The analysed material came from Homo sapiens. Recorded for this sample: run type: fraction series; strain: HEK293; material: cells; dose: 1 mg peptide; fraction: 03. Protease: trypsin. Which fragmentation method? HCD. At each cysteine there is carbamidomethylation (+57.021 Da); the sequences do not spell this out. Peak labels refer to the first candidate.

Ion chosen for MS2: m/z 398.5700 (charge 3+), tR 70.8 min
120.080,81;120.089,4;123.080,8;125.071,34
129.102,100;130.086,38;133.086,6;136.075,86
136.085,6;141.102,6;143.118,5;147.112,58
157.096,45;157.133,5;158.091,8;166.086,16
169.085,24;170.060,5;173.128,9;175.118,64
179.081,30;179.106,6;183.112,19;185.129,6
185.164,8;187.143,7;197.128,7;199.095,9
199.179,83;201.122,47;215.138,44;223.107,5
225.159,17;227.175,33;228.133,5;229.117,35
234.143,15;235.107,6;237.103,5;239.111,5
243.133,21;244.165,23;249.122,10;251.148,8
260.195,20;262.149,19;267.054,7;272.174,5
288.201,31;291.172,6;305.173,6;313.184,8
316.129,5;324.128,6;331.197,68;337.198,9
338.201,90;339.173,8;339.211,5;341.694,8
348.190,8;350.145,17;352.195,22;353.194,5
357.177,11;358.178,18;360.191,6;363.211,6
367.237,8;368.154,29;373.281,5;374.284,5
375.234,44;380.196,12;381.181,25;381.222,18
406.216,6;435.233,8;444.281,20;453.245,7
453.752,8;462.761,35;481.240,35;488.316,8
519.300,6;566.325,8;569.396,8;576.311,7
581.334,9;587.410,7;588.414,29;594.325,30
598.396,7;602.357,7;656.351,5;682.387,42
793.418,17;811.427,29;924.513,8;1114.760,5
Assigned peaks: 147.112 y(1), 234.143 y(2), 331.197 y(3), 444.281 y(4), 581.334 y(5), 291.172 y(5) 2+, 682.387 y(6), 341.694 y(6) 2+, 811.427 y(7), 406.216 y(7) 2+, 924.513 y(8), 462.761 y(8) 2+, 519.300 y(9) 2+, 157.096 b(1), 130.086 y(1)-NH3, 313.184 y(3)-H2O, 793.418 y(7)-H2O, 453.752 y(8)-H2O 2+, 129.102 a(1), 350.145 internal ETH-H2O, 352.195 internal THL, 368.154 internal ETH, 435.233 internal HLPS, 481.240 internal LETH
Best hit: [Carbamyl]-LLLETHLPSK (90%)
Precursor error: +5.5 ppm
Source protein: Nucleolar protein 56 (NOP56, O00567)
Protein's organism: Homo sapiens
Neutral mass: 1192.688 Da